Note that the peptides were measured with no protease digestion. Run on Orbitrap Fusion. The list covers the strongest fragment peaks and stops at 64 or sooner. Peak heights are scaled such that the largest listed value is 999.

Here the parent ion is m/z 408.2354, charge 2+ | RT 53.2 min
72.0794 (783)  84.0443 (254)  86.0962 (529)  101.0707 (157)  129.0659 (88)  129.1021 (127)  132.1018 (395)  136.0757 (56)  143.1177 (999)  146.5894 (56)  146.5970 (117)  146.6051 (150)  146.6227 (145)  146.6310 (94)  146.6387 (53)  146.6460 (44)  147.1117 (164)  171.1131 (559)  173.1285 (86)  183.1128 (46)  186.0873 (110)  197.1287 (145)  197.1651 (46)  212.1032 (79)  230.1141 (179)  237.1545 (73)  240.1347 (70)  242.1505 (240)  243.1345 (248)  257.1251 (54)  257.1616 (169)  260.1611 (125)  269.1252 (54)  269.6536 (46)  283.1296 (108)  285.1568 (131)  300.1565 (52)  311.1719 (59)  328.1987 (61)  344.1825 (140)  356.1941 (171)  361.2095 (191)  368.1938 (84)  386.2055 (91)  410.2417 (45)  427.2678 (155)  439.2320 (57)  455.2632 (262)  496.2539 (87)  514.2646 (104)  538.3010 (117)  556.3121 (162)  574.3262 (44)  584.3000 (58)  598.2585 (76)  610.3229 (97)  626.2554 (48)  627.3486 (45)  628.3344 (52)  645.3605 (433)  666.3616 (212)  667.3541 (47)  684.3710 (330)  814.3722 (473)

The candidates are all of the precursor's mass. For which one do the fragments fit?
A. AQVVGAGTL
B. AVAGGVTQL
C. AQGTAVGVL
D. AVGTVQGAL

AVAGGVTQL, choice B. The b and y ions that match come to 4 for A, 11 for B, 3 for C and 6 for D.

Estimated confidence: 99%
Ion assignments:
72.08,imm V
84.04,imm Q-NH3
86.10,imm L/I
101.07,imm Q
129.07,internal AG
132.10,y1
143.12,a2
171.11,b2
186.09,internal AGG
212.10,internal TQ-H2O
230.11,internal TQ
242.15,b3
243.13,y2-NH3
260.16,y2
285.16,internal VAGG
328.20,a5
344.18,y3-NH3
356.19,b5
361.21,y3
386.21,internal GVTQ
427.27,a6
455.26,b6
538.30,b7-H2O
556.31,b7
574.33,y6
627.35,y7-H2O
628.33,y7-NH3
645.36,y7
666.36,b8-H2O
684.37,b8